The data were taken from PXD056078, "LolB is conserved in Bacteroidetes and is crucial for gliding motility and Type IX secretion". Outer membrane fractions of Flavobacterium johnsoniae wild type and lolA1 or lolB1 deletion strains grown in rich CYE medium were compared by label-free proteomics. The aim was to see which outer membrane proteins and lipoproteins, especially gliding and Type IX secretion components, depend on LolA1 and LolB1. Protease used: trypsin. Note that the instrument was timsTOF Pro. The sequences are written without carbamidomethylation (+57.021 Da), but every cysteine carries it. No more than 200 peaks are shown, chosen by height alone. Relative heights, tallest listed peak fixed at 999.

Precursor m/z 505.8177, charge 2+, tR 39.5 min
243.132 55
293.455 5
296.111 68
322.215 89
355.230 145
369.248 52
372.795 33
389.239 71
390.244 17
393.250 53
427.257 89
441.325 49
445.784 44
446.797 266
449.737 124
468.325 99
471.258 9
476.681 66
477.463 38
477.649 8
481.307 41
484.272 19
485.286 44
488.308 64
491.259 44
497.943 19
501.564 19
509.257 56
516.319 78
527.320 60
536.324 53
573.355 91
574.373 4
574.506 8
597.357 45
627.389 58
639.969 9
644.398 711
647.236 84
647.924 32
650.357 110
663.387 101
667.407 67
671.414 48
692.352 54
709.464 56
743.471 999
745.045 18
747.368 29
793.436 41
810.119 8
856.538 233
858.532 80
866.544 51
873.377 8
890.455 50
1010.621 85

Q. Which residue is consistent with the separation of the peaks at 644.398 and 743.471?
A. Delta = 99.073; match: valine (V) (residue mass 99.068).

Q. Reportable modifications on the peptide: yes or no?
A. The answer is no.

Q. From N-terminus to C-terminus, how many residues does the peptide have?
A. 10 amino acid residues.

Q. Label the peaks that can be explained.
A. 389.239 [y3+ +LEK]; 573.355 [y5+ +AI]; 644.398 [y6+ +A]; 743.471 [y7+ +V]; 856.538 [y8+ +I]; 1010.621 [parent+]; 243.132 [int. LE]; 369.248 [int. AAIL]; 427.257 [int. AILE]; 390.244 [y3+ iso1]

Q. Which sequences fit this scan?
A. GPIVAAILEK
How sure: 99%

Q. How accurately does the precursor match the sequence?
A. The calculated value is m/z 505.8159, and the resulting error is +3.6 ppm.

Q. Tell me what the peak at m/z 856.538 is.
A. Peak at m/z 856.538, assigned y8+: the last 8 residues (IVAAILEK), charge 1+.